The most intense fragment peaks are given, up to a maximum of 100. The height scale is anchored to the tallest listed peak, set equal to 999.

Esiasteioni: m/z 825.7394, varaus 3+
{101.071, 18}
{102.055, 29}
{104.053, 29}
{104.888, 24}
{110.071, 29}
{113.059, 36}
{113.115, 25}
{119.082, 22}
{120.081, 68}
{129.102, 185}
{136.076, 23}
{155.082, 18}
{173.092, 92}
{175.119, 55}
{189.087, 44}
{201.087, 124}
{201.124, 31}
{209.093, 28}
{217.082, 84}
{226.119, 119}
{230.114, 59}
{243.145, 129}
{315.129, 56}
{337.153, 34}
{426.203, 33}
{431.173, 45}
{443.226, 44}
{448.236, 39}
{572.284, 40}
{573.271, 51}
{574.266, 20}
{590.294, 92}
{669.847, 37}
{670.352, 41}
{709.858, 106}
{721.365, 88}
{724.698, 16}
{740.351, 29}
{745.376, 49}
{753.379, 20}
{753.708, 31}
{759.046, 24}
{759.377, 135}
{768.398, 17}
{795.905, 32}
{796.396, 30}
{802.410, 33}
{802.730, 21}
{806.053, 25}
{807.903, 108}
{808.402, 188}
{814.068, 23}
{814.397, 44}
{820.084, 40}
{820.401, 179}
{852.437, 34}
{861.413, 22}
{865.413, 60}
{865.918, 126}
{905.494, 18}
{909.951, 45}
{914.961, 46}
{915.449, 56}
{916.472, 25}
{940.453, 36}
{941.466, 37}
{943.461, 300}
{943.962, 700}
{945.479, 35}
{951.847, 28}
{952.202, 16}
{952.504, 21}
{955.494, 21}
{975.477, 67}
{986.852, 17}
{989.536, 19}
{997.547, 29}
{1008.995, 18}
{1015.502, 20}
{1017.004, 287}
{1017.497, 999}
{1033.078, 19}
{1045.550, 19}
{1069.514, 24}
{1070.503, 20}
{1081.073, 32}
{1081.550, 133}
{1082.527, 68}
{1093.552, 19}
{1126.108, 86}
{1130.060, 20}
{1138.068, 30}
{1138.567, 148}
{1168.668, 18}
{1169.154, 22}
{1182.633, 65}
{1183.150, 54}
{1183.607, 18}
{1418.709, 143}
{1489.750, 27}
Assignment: AENKFGVDFERIESLYEMAAR [confident, 99%]
Mods: none | Elemental formula: C109H167N29O35S | Calculated mass: 2474.1900 Da | Error: +2.6 ppm | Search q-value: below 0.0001 | Protein match: Diaminopimelate decarboxylase (lysA, B2UQ22) | Location: 167-187 | Taxon: Akkermansia muciniphila | Observed mass: 2474.196 Da | Stretches of unproven order: A1-E2, F9-E10, R11-I12, S14-L15, Y16-E17, M18-A20
Identified fragments: Imm-E (102.055); Imm-M (104.053); Imm-F (120.081); Imm-Y (136.076); a2 (173.092); y1 (175.119); b2 (201.087); b3 (315.129); b4-NH3 (426.203); b4 (443.226); y4 (448.236); b5-H2O (572.284); b5-NH3 (573.271); b5 (590.294); y11^2+ (669.847); y11^2+ iso1 (670.352); y6 (740.351); y19^3+ (759.046); b13-H2O^2+ (759.377); y13^2+ (807.903); y13^2+ iso1 (808.402); b8 (861.413); y14^2+ (865.413); y15^2+ (914.961); y8 (940.453); b16-NH3^2+ (941.466); y16^2+ (943.461); y17^2+ (1017.004); y9 (1069.514); y19^2+ (1138.068)

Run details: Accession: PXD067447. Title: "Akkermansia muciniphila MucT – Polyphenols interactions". The sample derives from Akkermansia muciniphila ATCC BAA-835. The sample was digested using trypsin. Spectra from Orbitrap Exploris 480, fragmentation method HCD.